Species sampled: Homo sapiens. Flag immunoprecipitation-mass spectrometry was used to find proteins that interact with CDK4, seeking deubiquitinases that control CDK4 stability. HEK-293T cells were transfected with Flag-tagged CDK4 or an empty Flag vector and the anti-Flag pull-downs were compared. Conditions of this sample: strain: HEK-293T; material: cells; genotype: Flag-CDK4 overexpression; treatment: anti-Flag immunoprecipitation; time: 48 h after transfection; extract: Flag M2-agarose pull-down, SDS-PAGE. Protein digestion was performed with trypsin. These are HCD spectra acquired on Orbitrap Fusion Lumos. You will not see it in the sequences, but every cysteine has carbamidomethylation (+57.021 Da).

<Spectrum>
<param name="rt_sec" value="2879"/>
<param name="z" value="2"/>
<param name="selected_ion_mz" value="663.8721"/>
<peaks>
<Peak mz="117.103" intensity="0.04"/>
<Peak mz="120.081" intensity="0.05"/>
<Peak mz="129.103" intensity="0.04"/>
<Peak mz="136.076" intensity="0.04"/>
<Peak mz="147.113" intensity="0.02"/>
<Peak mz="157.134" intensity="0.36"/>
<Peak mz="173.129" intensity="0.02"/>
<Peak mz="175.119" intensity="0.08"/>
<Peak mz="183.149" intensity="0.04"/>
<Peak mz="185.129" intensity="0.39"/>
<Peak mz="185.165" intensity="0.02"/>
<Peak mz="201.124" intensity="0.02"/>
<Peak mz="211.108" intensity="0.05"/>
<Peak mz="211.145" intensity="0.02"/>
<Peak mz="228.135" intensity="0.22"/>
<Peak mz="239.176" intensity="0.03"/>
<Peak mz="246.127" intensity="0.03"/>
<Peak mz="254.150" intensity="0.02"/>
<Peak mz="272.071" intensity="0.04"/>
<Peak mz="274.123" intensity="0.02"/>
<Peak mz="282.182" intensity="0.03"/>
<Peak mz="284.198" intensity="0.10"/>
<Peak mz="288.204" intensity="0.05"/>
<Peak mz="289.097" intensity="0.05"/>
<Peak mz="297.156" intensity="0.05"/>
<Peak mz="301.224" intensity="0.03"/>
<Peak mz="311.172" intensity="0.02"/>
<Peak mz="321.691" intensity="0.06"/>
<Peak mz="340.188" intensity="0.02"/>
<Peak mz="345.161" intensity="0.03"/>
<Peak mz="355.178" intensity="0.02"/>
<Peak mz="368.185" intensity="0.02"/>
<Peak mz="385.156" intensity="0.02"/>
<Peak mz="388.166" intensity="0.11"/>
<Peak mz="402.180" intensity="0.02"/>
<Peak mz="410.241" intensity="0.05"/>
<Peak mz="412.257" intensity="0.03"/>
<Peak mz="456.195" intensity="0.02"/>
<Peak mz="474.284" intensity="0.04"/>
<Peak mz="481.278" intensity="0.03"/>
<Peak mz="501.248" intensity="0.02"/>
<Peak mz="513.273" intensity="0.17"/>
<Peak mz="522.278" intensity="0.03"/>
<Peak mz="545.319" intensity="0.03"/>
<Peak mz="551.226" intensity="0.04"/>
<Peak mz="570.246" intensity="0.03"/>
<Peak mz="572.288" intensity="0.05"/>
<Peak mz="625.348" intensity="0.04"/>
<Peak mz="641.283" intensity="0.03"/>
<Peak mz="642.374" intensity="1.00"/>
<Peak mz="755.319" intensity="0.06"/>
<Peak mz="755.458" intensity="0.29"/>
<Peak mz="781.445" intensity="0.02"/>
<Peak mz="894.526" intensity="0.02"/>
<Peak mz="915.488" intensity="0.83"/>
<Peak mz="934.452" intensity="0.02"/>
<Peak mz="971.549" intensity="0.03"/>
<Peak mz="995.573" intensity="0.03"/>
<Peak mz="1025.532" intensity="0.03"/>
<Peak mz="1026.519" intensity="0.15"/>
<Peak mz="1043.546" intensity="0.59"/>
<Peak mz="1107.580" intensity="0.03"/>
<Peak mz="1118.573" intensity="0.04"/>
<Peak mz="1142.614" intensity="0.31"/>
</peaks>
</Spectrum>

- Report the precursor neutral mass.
  Take the m/z, subtract 1.00728, multiply what remains by 2, and you get 1325.730 Da.

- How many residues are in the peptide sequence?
  It has 11 residues.

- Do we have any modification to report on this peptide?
  No, none.

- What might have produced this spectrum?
  1. AIVQCIPAWLR 0.99

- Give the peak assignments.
  a2+ = 157.13; y1+ = 175.12; IP-CO internal = 183.15; b2+ = 185.13; IP internal = 211.15; VQ internal = 228.14; CI-CO internal = 246.13; CI internal = 274.12; IPA internal = 282.18; b3+ = 284.20; y2+ = 288.20; QC internal = 289.10; y5++ = 321.69; PAW internal = 355.18; VQC internal = 388.17; QCI internal = 402.18; b4+ = 412.26; y3+ = 474.28; IVQC internal = 501.25; y8++ = 522.28; y4+ = 545.32; b5+ = 572.29; y5-NH3+ = 625.35; y5+ = 642.37; y6+ = 755.46; y7+ = 915.49; y8-NH3+ = 1026.52; y8+ = 1043.55; y9+ = 1142.61

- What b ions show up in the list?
  b2, b3, b4 and b5.

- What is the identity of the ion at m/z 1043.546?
  You are looking at y8+ at m/z 1043.546, which corresponds to the last 8 residues (QCIPAWLR), charge 1+.

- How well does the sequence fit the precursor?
  The deviation from the calculated m/z of 663.8712 is +1.4 ppm.

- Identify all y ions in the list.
  y1, y2, y3, y4, y5, y6, y7, y8 and y9.